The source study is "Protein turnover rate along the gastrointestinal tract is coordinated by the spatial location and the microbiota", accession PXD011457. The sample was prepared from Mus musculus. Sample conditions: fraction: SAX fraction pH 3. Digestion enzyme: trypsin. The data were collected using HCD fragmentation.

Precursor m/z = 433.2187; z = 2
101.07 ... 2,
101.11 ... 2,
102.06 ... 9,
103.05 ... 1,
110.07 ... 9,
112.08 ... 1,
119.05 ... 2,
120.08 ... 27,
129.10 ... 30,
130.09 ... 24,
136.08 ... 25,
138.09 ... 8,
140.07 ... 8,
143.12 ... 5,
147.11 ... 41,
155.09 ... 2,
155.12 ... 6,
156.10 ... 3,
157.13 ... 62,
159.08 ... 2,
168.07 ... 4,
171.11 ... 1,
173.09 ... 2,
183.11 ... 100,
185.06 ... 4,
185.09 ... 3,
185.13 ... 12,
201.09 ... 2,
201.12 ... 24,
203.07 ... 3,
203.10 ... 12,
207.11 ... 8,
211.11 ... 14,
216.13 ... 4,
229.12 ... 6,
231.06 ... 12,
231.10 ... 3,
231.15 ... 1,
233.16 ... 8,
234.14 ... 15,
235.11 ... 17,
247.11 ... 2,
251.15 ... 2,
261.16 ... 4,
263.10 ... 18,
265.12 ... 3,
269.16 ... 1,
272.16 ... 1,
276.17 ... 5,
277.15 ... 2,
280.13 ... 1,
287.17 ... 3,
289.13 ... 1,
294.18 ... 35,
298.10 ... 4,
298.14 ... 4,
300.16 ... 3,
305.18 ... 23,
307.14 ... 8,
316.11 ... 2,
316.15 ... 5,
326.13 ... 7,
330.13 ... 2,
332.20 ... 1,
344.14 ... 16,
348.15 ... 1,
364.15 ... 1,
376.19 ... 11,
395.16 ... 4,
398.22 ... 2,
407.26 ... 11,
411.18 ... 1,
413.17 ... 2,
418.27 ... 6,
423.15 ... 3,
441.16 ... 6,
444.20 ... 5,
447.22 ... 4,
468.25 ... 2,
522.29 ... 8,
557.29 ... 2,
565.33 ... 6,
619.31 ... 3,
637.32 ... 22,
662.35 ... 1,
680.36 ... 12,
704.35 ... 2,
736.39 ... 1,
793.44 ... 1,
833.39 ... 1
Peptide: EVDDLFK, probability 99%
PTMs: none | Theoretical neutral mass: 864.4229 Da | Mass error: -0.1 ppm | Backbone bonds with an ion: 6 of 6 | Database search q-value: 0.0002 | Protein's organism: Mus musculus | Measured neutral mass: 864.423 Da | Stretches of unproven order: none
Marked peaks: 147.11 -> y_1, 294.18 -> y_2, 129.10 -> y_1-H2O, 120.08 -> immonium F, 130.09 -> y_1-NH3, 201.12 -> a_2, 637.32 -> y_5, 344.14 -> b_3, 211.11 -> b_2-H2O, 376.19 -> int(DLF), 407.26 -> y_3, 102.06 -> a_1, 522.29 -> y_4, 326.13 -> b_3-H2O, 229.12 -> b_2, 441.16 -> b_4-H2O, 276.17 -> y_2-H2O, 316.15 -> a_3, 619.31 -> y_5-H2O, 330.13 -> int(VDD), 101.11 -> immonium K, 277.15 -> y_2-NH3, 736.39 -> y_6
Probably co-isolated: ALDFIASK/2 at m/z 432.75, with 185.13 -> b_2, 234.14 -> y_2, 300.16 -> b_3, 305.18 -> y_3, 418.27 -> y_4, 447.22 -> b_4, 565.33 -> y_5, 680.36 -> y_6, 793.44 -> y_7